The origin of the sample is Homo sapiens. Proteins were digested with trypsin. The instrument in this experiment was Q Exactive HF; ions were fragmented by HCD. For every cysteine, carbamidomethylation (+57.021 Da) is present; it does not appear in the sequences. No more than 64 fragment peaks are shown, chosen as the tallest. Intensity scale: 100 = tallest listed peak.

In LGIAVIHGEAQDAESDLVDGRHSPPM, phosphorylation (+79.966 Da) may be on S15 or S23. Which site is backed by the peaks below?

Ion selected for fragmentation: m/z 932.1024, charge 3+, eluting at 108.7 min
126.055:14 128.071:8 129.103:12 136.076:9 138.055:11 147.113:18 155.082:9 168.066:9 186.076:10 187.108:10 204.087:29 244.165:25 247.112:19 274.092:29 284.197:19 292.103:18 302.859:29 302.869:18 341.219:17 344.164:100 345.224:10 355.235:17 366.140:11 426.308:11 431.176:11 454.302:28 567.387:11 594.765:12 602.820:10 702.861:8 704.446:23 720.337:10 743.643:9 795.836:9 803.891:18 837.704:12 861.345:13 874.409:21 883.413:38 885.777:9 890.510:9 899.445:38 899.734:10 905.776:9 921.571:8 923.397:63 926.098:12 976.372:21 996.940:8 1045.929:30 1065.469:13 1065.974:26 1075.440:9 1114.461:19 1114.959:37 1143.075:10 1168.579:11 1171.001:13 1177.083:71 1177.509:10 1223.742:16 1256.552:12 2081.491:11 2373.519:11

Supporting ion data: b16++ at 803.891, y7 at 861.345 and y8 at 976.372. Fit: S23, not S15. The site of modification is S23; the peptide is LGIAVIHGEAQDAESDLVDGRHS[Phospho]PPM.

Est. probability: 0.99
Annotation: [(247.112, "y2"), (284.197, "b3"), (341.219, "int(GIAV)"), (344.164, "y3"), (355.235, "b4"), (426.308, "a5"), (431.176, "y7++"), (454.302, "b5"), (567.387, "b6"), (594.765, "y10++"), (602.820, "b12++"), (702.861, "b14++"), (704.446, "b7"), (795.836, "y14++"), (803.891, "b16++"), (837.704, "y23+++"), (861.345, "y7"), (890.510, "b9"), (899.445, "p-H3PO4+++"), (926.098, "p-H2O+++"), (976.372, "y8"), (996.940, "y19-H3PO4++"), (1045.929, "y19++"), (1065.469, "y20-H3PO4++"), (1065.974, "y20-H3PO4++ M+1"), (1075.440, "y9"), (1114.461, "y20++"), (1114.959, "y20++ M+1"), (1171.001, "y21++"), (1177.083, "b23-H3PO4++")]